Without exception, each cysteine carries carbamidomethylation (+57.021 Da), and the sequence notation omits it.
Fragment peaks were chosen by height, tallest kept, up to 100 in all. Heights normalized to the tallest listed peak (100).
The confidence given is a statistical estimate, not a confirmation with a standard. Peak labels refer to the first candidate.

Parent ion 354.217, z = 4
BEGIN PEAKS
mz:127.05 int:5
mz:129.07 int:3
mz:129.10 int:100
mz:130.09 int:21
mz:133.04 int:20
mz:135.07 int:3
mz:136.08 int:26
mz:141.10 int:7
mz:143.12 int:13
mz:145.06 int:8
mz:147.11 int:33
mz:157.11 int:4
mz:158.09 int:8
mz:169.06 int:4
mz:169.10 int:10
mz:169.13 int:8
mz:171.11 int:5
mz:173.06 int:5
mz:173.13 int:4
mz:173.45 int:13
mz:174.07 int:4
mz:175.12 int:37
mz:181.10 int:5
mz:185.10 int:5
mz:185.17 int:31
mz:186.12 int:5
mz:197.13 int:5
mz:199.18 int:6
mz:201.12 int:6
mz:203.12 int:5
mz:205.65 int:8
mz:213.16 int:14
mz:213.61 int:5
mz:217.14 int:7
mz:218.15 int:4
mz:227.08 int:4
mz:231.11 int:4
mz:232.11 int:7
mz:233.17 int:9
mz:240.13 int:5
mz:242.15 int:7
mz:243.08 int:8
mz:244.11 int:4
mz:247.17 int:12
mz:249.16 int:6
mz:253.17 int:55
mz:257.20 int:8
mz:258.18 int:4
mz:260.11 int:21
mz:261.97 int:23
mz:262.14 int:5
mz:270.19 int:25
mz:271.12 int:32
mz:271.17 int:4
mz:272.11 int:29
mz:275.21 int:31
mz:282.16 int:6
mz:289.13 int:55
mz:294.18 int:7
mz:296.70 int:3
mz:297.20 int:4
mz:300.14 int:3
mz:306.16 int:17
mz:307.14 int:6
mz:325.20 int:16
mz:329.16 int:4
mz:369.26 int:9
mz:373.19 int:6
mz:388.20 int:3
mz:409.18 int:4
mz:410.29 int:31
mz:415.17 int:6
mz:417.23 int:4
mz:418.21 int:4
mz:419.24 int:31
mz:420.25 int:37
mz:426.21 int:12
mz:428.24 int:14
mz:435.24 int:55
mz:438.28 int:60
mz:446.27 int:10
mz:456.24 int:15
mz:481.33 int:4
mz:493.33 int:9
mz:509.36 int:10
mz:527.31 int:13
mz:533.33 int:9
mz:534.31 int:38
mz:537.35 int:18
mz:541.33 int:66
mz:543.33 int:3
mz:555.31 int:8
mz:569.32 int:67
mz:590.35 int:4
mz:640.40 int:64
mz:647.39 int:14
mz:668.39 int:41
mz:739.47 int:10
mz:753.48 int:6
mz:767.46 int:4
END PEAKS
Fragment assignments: 147.11 (y(1)+ +K), 275.21 (y(2)+ +K), 435.24 (y(3)+ +C), 534.31 (y(4)+ +V), 647.39 (y(5)+ +I), 213.16 (b(2)+ +VI), 369.26 (b(3)+ +R), 537.35 (b(5)+ +PA), 668.39 (b(6)+ +M), 767.46 (b(7)+ +V), 129.10 (y(1)-H2O+), 130.09 (y(1)-NH3+), 257.20 (y(2)-H2O+), 258.18 (y(2)-NH3+), 417.23 (y(3)-H2O+), 418.21 (y(3)-NH3+), 185.17 (a(2)+), 509.36 (a(5)+), 640.40 (a(6)+), 739.47 (a(7)+), 300.14 (PAM internal), 325.20 (RPA internal), 373.19 (IVC internal), 388.20 (VCK internal), 438.28 (IRPA internal), 456.24 (RPAM internal), 133.04 (C(cam) immonium)
Assignment: VIRPAMVIVCKK, confident, 99%
PTMs: only the fixed ones | Elemental formula: C63H116N18O14S2 | Bonds covered: 9 of 11 | Protein's organism: Fusobacterium nucleatum | Precursor neutral mass: 1412.839 Da

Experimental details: Sample organism: Fusobacterium nucleatum subsp. nucleatum ATCC 23726. The sample: strain: ATCC 23726; material: cells; genome: NZ_CP028109.1. The proteins had been digested by trypsin. Mass spectrometer Orbitrap Fusion, fragmentation HCD.